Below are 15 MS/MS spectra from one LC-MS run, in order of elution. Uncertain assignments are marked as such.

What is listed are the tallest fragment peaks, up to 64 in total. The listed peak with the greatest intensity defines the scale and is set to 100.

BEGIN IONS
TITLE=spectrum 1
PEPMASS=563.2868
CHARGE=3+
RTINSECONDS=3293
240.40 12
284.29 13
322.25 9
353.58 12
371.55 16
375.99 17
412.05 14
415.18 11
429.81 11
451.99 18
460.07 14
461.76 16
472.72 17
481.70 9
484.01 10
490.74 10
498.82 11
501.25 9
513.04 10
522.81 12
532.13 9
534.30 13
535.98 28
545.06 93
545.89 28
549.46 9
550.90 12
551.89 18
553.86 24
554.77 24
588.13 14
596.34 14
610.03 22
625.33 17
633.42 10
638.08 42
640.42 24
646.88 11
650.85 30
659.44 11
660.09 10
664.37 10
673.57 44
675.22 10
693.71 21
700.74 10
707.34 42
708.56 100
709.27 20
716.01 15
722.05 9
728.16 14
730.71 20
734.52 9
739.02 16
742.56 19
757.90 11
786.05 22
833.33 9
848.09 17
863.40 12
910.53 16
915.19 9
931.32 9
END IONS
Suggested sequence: DGVPGKVAGIEYDPNR picked at isotope +1, 99%
Share of listed intensity explained: 12%
Neutral mass: 1686.839 Da (M+1 peak)
Ion assignments: 501.25 y(4), 660.09 y(12)++, 664.37 y(5), 708.56 y(13)++, 757.90 y(14)++

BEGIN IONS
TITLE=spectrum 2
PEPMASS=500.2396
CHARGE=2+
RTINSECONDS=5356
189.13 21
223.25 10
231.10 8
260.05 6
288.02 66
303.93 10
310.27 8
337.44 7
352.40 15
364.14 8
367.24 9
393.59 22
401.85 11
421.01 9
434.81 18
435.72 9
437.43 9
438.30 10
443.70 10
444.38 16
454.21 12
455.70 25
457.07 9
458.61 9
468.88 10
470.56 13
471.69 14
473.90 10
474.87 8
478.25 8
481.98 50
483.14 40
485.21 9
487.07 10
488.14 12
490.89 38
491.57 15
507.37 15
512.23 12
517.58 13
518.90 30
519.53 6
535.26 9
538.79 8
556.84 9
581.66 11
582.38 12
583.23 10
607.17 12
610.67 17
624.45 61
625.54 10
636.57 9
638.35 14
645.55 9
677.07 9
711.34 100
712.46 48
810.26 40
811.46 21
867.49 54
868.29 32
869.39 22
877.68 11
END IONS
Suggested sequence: MGVSWFSGK picked at isotope +1, 95%
Share of listed intensity explained: 41%
Neutral mass: 998.465 Da (M+1 peak)
Ion assignments: 189.13 b(2), 260.05 a(3), 288.02 b(3), 438.30 y(4), 490.89 p-H2O++, 624.45 y(5), 625.54 y(5) 13C, 711.34 y(6), 712.46 y(6) 13C, 810.26 y(7), 867.49 y(8), 868.29 y(8) 13C

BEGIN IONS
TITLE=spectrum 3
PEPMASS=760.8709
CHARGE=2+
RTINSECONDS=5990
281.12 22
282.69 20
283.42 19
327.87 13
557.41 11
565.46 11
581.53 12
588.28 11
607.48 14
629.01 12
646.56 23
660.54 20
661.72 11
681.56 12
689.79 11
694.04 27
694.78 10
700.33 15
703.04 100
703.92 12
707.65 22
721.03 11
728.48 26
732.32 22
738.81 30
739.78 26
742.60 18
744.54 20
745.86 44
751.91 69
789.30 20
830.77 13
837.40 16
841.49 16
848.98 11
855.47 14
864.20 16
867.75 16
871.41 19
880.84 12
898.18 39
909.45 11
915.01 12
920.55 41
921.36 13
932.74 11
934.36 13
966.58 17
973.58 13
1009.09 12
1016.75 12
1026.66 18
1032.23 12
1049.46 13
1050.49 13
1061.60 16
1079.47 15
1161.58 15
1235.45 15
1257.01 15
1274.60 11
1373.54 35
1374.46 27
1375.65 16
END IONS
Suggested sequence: DLLEEMERNSGVK picked at isotope +1, 99%
Share of listed intensity explained: 24%
Neutral mass: 1519.727 Da (M+1 peak)
Ion assignments: 646.56 y(11)++, 660.54 y(6), 703.04 y(12)++, 789.30 y(7), 920.55 y(8), 921.36 y(8) 13C, 1049.46 y(9), 1274.60 b(11), 1373.54 b(12), 1374.46 b(12) 13C

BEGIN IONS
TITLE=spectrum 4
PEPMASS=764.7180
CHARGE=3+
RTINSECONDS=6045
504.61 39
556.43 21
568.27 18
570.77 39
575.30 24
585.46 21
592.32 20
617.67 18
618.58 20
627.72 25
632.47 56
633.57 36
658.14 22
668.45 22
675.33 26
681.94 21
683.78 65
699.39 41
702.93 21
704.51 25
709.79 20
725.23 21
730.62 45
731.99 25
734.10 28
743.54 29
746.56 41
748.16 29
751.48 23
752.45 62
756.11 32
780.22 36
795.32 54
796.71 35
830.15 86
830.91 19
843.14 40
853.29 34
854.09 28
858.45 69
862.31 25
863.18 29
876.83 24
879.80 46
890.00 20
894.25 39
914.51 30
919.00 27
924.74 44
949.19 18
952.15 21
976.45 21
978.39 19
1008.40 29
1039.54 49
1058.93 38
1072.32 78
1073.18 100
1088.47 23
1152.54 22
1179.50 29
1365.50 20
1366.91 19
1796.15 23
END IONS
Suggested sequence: SKGNVVNPNDIIDEYGADTLR picked at isotope +2, 98%
Share of listed intensity explained: 38%
Neutral mass: 2291.132 Da (M+2 peak)
Ion assignments: 504.61 y(4) or b(10)-H2O++, 575.30 y(5), 585.46 b(6), 617.67 b(12)-H2O++, 632.47 y(6), 681.94 y(12)-H2O++, 683.78 b(13)++, 699.39 b(7), 748.16 y(13)++, 795.32 y(7), 796.71 y(14)++, 830.15 b(15)++, 853.29 y(15)++, 858.45 b(16)++, 894.25 b(17)++, 924.74 y(8), 1039.54 y(9), 1058.93 b(20)++, 1152.54 y(10), 1366.91 b(13)

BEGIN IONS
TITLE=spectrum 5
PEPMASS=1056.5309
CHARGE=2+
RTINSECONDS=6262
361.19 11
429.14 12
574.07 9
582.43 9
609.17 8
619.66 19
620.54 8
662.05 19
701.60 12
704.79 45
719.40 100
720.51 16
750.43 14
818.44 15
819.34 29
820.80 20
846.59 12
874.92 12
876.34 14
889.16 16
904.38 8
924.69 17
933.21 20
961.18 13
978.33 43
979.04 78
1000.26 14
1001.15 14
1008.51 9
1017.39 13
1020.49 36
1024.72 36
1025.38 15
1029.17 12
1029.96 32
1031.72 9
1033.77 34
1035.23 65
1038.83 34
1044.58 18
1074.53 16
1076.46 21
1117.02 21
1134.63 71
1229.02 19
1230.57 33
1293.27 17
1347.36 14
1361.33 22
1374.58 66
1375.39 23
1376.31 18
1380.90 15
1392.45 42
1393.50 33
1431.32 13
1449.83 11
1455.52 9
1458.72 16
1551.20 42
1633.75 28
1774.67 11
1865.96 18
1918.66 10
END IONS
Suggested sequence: AC[+71.0371]DYIIDLGGNSVGTTTLAR picked at isotope +1, 99%
Share of listed intensity explained: 41%
Neutral mass: 2111.047 Da (M+1 peak)
Ion assignments: 361.19 b(3), 609.17 a(5), 662.05 y(6), 719.40 y(7), 720.51 y(7) 13C, 750.43 b(6), 818.44 y(8), 978.33 b(8), 1017.39 b(9)-H2O, 1020.49 y(19)++, 1035.23 b(9), 1076.46 y(11), 1293.27 b(12), 1361.33 y(14), 1374.58 b(13)-H2O, 1375.39 b(13)-H2O 13C, 1392.45 b(13), 1393.50 b(13) 13C, 1633.75 b(16)-H2O, 1865.96 y(18), 1918.66 b(19)-H2O

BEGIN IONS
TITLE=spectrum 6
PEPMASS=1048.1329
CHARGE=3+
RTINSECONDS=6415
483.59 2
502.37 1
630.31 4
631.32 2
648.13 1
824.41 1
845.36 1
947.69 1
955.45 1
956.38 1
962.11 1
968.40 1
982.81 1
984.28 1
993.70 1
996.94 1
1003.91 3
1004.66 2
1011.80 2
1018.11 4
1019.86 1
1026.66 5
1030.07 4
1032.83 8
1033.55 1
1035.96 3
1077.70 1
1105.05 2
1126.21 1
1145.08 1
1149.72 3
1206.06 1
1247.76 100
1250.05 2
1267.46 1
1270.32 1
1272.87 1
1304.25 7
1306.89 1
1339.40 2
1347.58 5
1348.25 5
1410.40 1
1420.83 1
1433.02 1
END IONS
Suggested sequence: FEGNSIPVSAFVDNEDGTYMAGSSAYEKR picked at isotope +1, 55% / FEGN[+0.9840]SIPVSAFVDNEDGTYMAGSSAYEKR, 20%
Deamidation and a 13C precursor both add about 1 Da.
Neutral mass: 3141.377 Da (M+1 peak)
Ion assignments under the best match: 630.31 b(6)-H2O, 1247.76 y(23)++, 1304.25 y(24)++, 1347.58 y(25)++

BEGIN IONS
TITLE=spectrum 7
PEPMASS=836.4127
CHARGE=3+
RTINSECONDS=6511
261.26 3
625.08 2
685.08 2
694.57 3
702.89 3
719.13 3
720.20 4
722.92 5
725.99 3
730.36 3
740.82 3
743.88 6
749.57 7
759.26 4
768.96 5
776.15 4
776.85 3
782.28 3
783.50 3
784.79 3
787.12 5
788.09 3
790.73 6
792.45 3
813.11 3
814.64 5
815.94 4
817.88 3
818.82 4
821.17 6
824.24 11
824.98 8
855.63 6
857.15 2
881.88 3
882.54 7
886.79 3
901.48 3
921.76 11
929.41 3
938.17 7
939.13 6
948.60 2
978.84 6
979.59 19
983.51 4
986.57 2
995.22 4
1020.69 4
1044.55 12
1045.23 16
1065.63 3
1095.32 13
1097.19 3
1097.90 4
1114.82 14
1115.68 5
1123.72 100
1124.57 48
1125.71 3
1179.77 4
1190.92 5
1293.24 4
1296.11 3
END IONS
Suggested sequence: FIGTMNYEYAGTKELNEALVSR picked at isotope +1, 95%
Share of listed intensity explained: 35%
Neutral mass: 2506.216 Da (M+1 peak)
Ion assignments: 261.26 b(2), 694.57 y(13)++, 776.15 y(14)++, 901.48 y(8), 921.76 y(16)++, 1044.55 y(18)++, 1095.32 y(19)++, 1114.82 y(20)-H2O++ or b(20)-NH3++, 1123.72 y(20)++

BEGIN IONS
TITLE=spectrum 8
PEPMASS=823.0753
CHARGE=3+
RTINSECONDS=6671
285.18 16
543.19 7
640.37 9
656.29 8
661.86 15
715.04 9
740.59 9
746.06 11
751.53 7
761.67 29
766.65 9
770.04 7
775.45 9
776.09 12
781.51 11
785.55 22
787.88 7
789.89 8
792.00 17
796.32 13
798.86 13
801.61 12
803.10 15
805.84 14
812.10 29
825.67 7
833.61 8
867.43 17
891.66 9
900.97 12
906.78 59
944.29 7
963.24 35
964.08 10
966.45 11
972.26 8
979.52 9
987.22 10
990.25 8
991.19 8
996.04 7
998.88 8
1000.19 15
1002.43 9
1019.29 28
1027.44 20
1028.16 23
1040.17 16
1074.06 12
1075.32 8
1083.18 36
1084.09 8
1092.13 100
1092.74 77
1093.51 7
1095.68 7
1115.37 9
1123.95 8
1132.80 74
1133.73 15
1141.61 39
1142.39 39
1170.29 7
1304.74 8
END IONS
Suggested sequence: NAVEEIFDVKVEKVATMNMN[+0.9840]GK, 85% / NAVEEIFDVKVEKVATMN[+0.9840]MNGK, 10%
The site of the modification is ambiguous.
Precursor error: -3.8 ppm
Share of listed intensity explained: 48%
Neutral mass: 2466.204 Da
Ion assignments under the best match: 285.18 b(3), 543.19 b(5), 656.29 b(6), 661.86 y(12)++, 751.53 b(13)++, 761.67 y(20)+++, 766.65 y(14)-H2O++, 775.45 y(14)++ or a(7), 792.00 b(14)-H2O++, 796.32 y(7), 867.43 y(8), 906.78 y(16)++, 963.24 y(17)++, 966.45 y(9), 1027.44 y(18)++, 1075.32 b(19)++, 1083.18 y(19)-H2O++, 1092.13 y(19)++, 1132.80 b(20)++, 1141.61 y(20)++, 1304.74 y(12)-H2O

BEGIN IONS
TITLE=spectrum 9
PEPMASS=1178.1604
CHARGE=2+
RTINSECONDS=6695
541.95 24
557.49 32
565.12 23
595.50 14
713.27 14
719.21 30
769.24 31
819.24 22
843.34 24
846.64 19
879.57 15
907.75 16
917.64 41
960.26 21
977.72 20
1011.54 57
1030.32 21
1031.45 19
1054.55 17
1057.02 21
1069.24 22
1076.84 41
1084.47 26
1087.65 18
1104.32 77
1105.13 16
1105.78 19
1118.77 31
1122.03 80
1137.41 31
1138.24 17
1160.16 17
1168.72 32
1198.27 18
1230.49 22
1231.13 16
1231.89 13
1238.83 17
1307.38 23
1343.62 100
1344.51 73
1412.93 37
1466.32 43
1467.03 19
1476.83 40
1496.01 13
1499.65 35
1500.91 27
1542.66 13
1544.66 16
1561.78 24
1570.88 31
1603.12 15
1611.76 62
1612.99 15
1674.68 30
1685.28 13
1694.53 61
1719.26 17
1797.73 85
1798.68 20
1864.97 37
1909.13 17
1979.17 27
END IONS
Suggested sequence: IAEVEKNAGVLLSGMVGEPVTIK picked at isotope +1, 60%
Neutral mass: 2354.306 Da (M+1 peak)
Ion assignments: 541.95 b(5), 557.49 y(5), 1011.54 b(10), 1030.32 y(10), 1168.72 p-H2O++, 1230.49 y(12), 1343.62 y(13), 1344.51 y(13) 13C, 1499.65 y(15), 1570.88 y(16), 1611.76 b(16), 1797.73 b(18), 1798.68 b(18) 13C

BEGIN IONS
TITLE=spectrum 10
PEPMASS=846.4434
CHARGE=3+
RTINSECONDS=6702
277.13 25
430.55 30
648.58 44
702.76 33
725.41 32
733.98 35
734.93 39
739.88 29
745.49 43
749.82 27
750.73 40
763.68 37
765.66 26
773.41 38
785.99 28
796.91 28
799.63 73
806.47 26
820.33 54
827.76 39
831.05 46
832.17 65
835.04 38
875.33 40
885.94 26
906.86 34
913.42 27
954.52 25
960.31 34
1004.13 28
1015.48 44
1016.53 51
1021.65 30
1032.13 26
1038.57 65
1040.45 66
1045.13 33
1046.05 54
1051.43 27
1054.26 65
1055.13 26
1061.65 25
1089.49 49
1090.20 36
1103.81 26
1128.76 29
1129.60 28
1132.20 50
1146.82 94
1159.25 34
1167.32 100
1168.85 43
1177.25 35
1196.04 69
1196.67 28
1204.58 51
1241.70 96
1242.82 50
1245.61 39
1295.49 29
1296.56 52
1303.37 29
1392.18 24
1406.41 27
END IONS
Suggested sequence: SLTRDEALELLKEYNESDALVK picked at isotope +1, 99%
Share of listed intensity explained: 33%
Neutral mass: 2536.308 Da (M+1 peak)
Ion assignments: 648.58 y(11)++, 749.82 b(13)++, 773.41 b(7), 875.33 y(8), 1015.48 b(9), 1038.57 y(9), 1040.45 y(18)++, 1054.26 b(18)++, 1089.49 b(19)++, 1128.76 b(10), 1167.32 y(10), 1168.85 y(20)++, 1196.04 b(21)++, 1241.70 b(11), 1242.82 b(11) 13C, 1295.49 y(11)

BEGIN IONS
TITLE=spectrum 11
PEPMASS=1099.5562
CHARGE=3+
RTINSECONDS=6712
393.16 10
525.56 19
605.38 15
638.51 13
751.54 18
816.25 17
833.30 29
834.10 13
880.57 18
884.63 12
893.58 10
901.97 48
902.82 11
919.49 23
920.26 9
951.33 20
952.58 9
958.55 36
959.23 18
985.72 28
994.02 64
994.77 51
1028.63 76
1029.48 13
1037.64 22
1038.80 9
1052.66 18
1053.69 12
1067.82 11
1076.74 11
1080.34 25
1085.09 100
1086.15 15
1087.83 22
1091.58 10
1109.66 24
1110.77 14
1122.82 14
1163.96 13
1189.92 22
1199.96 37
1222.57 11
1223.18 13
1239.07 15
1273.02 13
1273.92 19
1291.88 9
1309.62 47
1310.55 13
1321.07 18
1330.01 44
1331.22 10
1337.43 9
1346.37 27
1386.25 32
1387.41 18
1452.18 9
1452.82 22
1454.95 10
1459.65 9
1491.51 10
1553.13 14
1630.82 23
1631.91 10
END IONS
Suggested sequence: RVHPDNTVFTYQGDGDLASIGTAEIIHAAAR picked at isotope +1, 90%
Share of listed intensity explained: 63%
Neutral mass: 3295.647 Da (M+1 peak)
Ion assignments: 393.16 b(3), 605.38 b(5), 638.51 y(6), 751.54 y(7), 816.25 b(14)++, 880.57 y(8), 901.97 b(16)++, 919.49 b(8) or y(19)++, 951.33 y(9), 958.55 b(17)++, 994.02 b(18)++ or b(28)+++, 1028.63 b(19)-H2O++, 1037.64 b(19)++, 1052.66 y(10), 1053.69 y(10) 13C, 1085.09 b(20)-H2O++, 1091.58 y(11)-H2O, 1109.66 y(11), 1110.77 y(11) 13C, 1122.82 b(21)++, 1199.96 b(23)-H2O++ or b(23)-NH3++, 1222.57 y(12), 1239.07 y(24)++, 1273.02 b(24)++, 1309.62 y(13), 1310.55 y(13) 13C, 1330.01 b(25)++, 1346.37 y(26)++, 1386.25 b(26)++, 1452.18 y(28)++, 1454.95 b(27)++, 1630.82 b(14), 1631.91 b(14) 13C

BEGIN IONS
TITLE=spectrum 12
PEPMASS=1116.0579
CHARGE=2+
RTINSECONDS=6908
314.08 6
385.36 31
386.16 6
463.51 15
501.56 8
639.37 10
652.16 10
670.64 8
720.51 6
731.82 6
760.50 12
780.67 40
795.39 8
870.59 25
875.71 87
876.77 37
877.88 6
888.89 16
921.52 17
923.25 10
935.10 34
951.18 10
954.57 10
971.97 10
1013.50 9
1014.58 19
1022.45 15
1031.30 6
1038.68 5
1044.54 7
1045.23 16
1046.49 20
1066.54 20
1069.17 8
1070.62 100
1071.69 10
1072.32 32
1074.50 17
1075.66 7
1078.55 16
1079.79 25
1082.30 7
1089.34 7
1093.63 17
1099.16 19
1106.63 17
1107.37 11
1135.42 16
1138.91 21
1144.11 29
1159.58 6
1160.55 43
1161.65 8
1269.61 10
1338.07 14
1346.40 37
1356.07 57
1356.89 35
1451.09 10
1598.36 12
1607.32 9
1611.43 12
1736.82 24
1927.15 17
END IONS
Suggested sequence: YVIDRIDGIDGFFGASSIER picked at isotope +1, 85%
Share of listed intensity explained: 39%
Neutral mass: 2230.101 Da (M+1 peak)
Ion assignments: 463.51 a(4), 760.50 b(6), 870.59 y(16)++, 875.71 b(7), 876.77 b(7) 13C, 1013.50 y(9), 1070.62 y(10), 1071.69 y(10) 13C, 1106.63 p-H2O++, 1160.55 b(10), 1161.65 b(10) 13C, 1356.07 y(13), 1356.89 y(13) 13C, 1927.15 b(18)

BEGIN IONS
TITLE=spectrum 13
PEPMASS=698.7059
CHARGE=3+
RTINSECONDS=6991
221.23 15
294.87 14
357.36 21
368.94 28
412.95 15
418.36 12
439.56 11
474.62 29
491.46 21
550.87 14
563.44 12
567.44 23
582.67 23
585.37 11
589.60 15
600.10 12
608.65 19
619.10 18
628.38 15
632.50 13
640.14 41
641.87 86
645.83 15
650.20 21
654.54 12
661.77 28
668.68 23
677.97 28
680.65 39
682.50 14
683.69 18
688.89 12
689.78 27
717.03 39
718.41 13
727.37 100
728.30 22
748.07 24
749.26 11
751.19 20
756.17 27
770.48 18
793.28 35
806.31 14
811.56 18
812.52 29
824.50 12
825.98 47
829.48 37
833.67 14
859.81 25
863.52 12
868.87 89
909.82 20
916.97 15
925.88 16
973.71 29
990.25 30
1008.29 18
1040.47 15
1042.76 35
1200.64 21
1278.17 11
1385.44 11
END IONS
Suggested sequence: ELTKDMDC[+71.0371]YVLAGIIPLK picked at isotope +1, 99%
Share of listed intensity explained: 25%
Neutral mass: 2093.096 Da (M+1 peak)
Ion assignments: 357.36 y(3), 412.95 y(8)++, 640.14 y(6), 718.41 b(6), 727.37 b(12)++, 756.17 b(13)++, 811.56 y(14)++, 812.52 b(14)++, 824.50 y(8), 868.87 b(15)++, 925.88 y(16)++

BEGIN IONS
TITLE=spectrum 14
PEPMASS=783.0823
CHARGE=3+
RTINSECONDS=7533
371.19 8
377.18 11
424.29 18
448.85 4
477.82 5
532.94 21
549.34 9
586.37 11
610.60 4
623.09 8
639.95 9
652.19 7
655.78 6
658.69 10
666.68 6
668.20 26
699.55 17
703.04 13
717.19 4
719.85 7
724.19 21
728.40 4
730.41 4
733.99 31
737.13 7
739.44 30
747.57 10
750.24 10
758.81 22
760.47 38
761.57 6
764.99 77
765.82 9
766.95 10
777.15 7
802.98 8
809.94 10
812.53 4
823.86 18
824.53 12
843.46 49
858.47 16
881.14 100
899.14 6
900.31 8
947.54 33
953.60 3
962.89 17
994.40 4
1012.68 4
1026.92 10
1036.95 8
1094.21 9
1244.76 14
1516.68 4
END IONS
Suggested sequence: AASGHPGGSLSAVEILSLLYFEK picked at isotope +1, 90%
Share of listed intensity explained: 27%
Neutral mass: 2346.225 Da (M+1 peak)
Ion assignments: 424.29 b(5), 586.37 y(4), 668.20 b(15)++, 699.55 y(5), 747.57 y(13)-H2O++, 777.15 p-H2O+++, 812.53 y(6), 824.53 b(18)++, 881.14 b(19)++, 962.89 b(20)++, 1012.68 y(8)

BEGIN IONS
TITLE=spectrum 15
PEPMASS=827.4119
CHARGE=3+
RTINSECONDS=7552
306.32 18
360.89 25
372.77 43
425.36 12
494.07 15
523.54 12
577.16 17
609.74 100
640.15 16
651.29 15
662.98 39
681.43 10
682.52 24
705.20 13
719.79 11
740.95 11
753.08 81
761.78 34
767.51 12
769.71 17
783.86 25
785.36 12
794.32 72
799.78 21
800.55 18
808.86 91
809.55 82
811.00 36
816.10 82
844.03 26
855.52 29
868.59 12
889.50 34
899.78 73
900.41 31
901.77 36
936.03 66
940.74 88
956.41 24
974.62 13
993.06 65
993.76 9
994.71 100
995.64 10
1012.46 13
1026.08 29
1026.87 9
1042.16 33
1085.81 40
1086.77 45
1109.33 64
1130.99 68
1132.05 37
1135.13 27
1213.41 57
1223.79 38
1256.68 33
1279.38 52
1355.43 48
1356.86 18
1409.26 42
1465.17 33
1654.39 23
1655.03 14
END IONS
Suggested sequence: SAEPALLAGAETLMALDGSANAYSR picked at isotope +1, 55%
Neutral mass: 2479.214 Da (M+1 peak)
Ion assignments: 753.08 b(8), 799.78 y(15)++, 900.41 b(19)++, 956.41 y(19)++, 1012.46 y(20)++, 1109.33 b(23)++, 1355.43 b(14), 1654.39 b(17)

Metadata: The sample under study is from Eubacterium maltosivorans. Peptides were produced with trypsin as the protease. MS instrument: LTQ Orbitrap | fragmentation: CID. Fragment masses are of low resolution, good to about 0.5 m/z.